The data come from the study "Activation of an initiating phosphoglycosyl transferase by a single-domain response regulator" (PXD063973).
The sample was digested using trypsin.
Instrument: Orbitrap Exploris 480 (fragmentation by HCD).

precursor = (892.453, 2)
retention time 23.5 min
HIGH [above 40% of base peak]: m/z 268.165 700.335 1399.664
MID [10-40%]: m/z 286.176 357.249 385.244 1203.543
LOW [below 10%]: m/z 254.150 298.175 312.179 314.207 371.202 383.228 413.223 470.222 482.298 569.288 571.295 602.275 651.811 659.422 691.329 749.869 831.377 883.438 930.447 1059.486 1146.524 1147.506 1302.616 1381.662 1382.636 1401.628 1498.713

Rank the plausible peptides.
* ATLVPVGSEVMEGTTHR | 99%

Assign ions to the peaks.
y2 (312.18) | y3 (413.22) | y5 (571.30) | y6 (700.34) | y7 (831.38) | y8 (930.45) | y9 (1059.49) | y10 (1146.52) | y11 (1203.54) | y11²⁺ (602.28) | y12 (1302.62) | y12²⁺ (651.81) | y13 (1399.66) | y14²⁺ (749.87) | b3 (286.18) | b4 (385.24) | b5 (482.30) | y13-H2O (1381.66) | y13-NH3 (1382.64) | y13-H2O²⁺ (691.33) | b3-H2O (268.17) | a4 (357.25) | internal PVG (254.15) | internal TLV (314.21) | internal PVGSE (470.22)

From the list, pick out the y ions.
y2, y3, y5, y6, y7, y8, y9, y10, y11, y12, y13 and y14.

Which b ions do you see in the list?
b3, b4 and b5.

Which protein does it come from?
Serine aminopeptidase S33 domain-containing protein (MXAN_3284, Q1D790), residues 11 to 27.